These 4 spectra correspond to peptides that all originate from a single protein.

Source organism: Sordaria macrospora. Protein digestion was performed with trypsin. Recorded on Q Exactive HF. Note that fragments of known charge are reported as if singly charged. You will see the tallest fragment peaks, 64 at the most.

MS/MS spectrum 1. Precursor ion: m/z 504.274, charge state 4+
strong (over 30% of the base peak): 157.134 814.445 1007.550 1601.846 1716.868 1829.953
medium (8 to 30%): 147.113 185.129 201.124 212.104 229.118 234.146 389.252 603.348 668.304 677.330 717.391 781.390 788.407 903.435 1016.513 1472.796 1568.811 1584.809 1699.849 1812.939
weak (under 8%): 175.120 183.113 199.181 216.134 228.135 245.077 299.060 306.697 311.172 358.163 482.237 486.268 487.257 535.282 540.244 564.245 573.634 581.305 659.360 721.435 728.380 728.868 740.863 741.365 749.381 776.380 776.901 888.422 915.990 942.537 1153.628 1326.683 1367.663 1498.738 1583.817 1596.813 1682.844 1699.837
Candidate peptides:
1. AILDEYRPNKPNVGNVSK [99%]
Ions assigned:
  147.113 y(1)
  157.134 a(2)
  185.129 b(2)
  201.124 internal-LD-CO
  212.104 internal-PN
  216.134 y(2)-H2O
  229.118 internal-LD
  234.146 y(2)
  245.077 internal-DE
  311.172 internal-PNV
  358.163 internal-LDE
  482.237 internal-PNVGN
  486.268 y(5)-H2O
  487.257 y(5)-NH3
  564.245 internal-DEYR
  581.305 internal-PNVGNV
  603.348 y(6)
  717.391 y(7)
  814.445 y(8)
  942.537 y(9)
  1153.628 y(11)
  1472.796 y(13)
  1584.809 y(14)-NH3
  1601.846 y(14)
  1699.837 y(15)-NH3
  1716.868 y(15)
  1812.939 y(16)-NH3
  1829.953 y(16)

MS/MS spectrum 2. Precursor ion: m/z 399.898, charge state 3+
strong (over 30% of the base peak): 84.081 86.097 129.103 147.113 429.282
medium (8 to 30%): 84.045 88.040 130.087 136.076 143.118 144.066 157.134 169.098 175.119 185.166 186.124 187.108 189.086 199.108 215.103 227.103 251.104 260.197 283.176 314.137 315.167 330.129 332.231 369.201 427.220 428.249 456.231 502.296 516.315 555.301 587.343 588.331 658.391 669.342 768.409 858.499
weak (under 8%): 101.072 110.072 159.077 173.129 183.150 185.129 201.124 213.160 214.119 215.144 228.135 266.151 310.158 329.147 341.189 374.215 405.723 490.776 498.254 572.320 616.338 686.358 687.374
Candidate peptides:
1. LPESLAASPK(+57.02)K [90%]
Ions assigned:
  84.045 imm E-H2O
  84.081 imm K-NH3
  86.097 imm L/I
  129.103 y(1)-H2O
  130.087 y(1)-NH3
  147.113 y(1)
  183.150 a(2)
  215.144 y(3)^2
  314.137 internal-PES
  332.231 y(2)
  427.220 b(4)
  429.282 y(3)
  498.254 internal-PESLA
  516.315 y(4)
  658.391 y(6)
  858.499 y(8)

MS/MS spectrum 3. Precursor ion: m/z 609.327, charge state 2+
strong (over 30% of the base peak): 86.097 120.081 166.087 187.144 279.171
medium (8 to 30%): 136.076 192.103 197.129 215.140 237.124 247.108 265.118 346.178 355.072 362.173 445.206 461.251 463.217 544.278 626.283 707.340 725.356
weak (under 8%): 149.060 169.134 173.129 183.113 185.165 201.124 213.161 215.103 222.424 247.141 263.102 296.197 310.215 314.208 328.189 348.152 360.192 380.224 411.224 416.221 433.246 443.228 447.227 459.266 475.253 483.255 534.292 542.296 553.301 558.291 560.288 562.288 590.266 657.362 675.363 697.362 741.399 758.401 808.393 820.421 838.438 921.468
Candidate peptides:
1. YTVFDVLTLF [99%]
Ions assigned:
  86.097 imm L/I
  120.081 imm F
  136.076 imm Y
  166.087 y(1)
  173.129 internal-TV-CO
  183.113 internal-TV-H2O
  185.165 internal-VL-CO
  187.144 internal-LT-CO
  197.129 internal-LT-H2O
  201.124 internal-TV
  213.161 internal-VL
  215.103 internal-DV
  215.140 internal-LT
  237.124 a(2)
  247.108 b(2)-H2O
  263.102 internal-FD
  265.118 b(2)
  279.171 y(2)
  296.197 internal-VLT-H2O
  314.208 internal-VLT
  328.189 internal-DVL
  346.178 b(3)-H2O
  362.173 internal-VFD
  380.224 y(3)
  463.217 internal-TVFD
  475.253 internal-FDVL
  626.283 b(5)
  697.362 a(6)
  707.340 b(6)-H2O
  725.356 b(6)
  820.421 b(7)-H2O
  838.438 b(7)
  921.468 b(8)-H2O

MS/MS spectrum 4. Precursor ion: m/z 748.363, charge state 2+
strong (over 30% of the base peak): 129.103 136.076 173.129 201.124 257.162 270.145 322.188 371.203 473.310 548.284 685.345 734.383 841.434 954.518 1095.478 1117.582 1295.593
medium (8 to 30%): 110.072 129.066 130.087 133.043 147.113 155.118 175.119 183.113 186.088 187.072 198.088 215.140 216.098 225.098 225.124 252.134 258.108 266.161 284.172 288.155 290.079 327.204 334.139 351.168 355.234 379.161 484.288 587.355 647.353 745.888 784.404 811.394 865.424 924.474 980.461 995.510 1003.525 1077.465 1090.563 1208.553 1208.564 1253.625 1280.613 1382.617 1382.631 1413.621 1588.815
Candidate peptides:
1. ISSIS(+27.99)DMSYLSHK [90%]
Ions assigned:
  110.072 imm H
  129.103 y(1)-H2O
  130.087 y(1)-NH3
  136.076 imm Y
  147.113 y(1)
  173.129 a(2)
  183.113 b(2)-H2O
  201.124 b(2)
  225.098 internal-SH
  266.161 y(2)-H2O
  270.145 b(3)-H2O
  284.172 y(2)
  288.155 b(3)
  371.203 y(3)
  484.288 y(4)
  647.353 y(5)
  734.383 y(6)
  865.424 y(7)
  980.461 y(8)
  1077.465 y(9)-H2O
  1095.478 y(9)
  1208.564 y(10)
  1295.593 y(11)
  1382.631 y(12)

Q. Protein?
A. Biotin carboxylase (SMACR_09567, A0A8S8ZG96).